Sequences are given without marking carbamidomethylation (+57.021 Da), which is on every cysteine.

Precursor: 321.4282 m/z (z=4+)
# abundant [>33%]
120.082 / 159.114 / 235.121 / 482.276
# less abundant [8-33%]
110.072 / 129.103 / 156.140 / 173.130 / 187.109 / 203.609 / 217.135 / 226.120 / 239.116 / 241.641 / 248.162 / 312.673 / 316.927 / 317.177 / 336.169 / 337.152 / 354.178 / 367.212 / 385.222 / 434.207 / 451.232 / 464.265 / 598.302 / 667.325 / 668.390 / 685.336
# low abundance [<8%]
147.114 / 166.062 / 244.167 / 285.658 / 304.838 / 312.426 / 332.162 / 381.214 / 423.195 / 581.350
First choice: QNKPFSVPHTK
Conf.: firm
Theoretical neutral mass: 1281.6830 Da
Mass error: +0.6 ppm
Explained intensity: 79%
Cleavages seen: 6 of 10
Protein: Transcriptional adapter 3 (TADA3, O75528)
Residues: 302-312
Species: Homo sapiens
Observed mass: 1281.684 Da
Interpreted peaks: y4+ at 482.28 | F immonium at 120.08 | int PH at 235.12 | int SV-CO at 159.11 | y1-H2O+ at 129.10 | parent-NH3++++ at 317.18 | y4-H2O+ at 464.27 | y4++ at 241.64 | parent-H2O++++ at 316.93 | y3+ at 385.22 | b4-NH3++ at 226.12 | int PHT at 336.17 | b4-NH3+ at 451.23 | y2+ at 248.16 | H immonium at 110.07 | int SV at 187.11 | y3-H2O+ at 367.21 | b3-NH3+ at 354.18 | int HT at 239.12 | b5-NH3+ at 598.30 | b6-NH3+ at 685.34 | y8+++ at 304.84 | y1+ at 147.11 | y5+ at 581.35 | int PFS at 332.16

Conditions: Taxon: Homo sapiens. The method of fragmentation was HCD.